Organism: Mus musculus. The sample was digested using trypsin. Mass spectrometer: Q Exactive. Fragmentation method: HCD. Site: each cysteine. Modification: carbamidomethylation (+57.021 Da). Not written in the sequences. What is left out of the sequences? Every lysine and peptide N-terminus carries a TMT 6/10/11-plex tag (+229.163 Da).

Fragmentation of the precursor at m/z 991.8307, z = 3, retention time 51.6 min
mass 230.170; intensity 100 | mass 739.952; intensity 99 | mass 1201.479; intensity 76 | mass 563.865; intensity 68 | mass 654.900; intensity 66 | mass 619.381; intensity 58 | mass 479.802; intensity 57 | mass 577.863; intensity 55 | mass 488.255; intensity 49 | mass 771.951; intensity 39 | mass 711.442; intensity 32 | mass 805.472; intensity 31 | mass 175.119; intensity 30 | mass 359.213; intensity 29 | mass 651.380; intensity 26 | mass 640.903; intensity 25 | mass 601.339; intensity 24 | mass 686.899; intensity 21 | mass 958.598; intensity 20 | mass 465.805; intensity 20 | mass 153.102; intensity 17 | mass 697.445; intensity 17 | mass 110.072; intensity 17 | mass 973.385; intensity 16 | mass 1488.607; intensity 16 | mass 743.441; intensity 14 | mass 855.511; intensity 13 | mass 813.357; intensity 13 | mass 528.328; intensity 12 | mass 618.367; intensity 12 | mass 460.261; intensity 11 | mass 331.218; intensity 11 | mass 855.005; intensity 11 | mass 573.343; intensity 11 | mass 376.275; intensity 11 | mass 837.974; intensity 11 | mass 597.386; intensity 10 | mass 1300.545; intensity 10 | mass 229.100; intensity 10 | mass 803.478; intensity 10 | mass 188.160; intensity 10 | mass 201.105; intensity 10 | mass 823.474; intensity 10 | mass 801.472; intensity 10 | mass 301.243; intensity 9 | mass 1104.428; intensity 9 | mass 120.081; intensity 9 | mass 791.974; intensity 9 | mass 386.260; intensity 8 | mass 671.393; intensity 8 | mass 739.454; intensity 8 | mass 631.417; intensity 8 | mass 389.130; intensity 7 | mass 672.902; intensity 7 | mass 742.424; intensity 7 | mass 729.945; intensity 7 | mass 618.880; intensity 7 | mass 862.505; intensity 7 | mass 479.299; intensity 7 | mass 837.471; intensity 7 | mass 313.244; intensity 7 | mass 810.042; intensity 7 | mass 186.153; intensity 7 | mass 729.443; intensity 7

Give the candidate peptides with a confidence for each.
{"EEIKPVM(+15.99)ALGMVPMCSYQMER": "99%"}

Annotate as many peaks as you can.
175.12 y1, 201.11 internal PM-CO, 229.10 internal PM, 230.17 cleaved tag, 331.22 a1, 359.21 b1, 389.13 internal PMC, 460.26 a2, 479.80 b4^2+, 488.26 b2, 528.33 b5^2+, 573.34 a3, 577.86 b6^2+, 601.34 b3, 651.38 b7^2+, 686.90 b8^2+, 697.45 internal EIKP, 743.44 b9^2+, 771.95 b10^2+, 813.36 y6, 837.47 b11^2+, 837.97 b11^2+ iso1, 958.60 b4, 973.39 y7, 1104.43 y8, 1201.48 y9, 1300.55 y10, 1488.61 y12

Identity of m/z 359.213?
The annotation at m/z 359.213 is b1, which stands for the first residue (E), charge 1+.